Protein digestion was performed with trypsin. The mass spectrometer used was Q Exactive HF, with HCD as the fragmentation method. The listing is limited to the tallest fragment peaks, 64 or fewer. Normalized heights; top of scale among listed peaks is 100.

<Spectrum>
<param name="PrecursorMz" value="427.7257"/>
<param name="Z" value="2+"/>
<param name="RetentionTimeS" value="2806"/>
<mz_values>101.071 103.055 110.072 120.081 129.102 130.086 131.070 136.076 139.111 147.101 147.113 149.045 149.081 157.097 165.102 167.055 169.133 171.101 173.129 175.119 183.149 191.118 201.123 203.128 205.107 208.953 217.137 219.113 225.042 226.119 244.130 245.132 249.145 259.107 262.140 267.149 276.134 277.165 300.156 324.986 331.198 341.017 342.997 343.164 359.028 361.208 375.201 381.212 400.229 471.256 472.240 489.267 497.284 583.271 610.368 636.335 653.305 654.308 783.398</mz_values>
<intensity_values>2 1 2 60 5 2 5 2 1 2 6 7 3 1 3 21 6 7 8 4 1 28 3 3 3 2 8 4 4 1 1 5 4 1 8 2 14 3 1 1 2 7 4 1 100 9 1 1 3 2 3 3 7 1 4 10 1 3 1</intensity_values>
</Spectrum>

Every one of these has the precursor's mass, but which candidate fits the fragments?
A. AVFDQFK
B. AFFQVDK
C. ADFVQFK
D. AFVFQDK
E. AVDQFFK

Result: B, AFFQVDK.

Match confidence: very strong, 99%
Assigned peaks: 147.113 y1 +K | 262.140 y2 +D | 361.208 y3 +V | 489.267 y4 +Q | 636.335 y5 +F | 783.398 y6 +F | 219.113 b2 +AF | 129.102 y1-H2O | 130.086 y1-NH3 | 244.130 y2-H2O | 471.256 y4-H2O | 472.240 y4-NH3 | 191.118 a2 | 343.164 internal-QVD | 375.201 internal-FQV | 101.071 imm Q | 120.081 imm F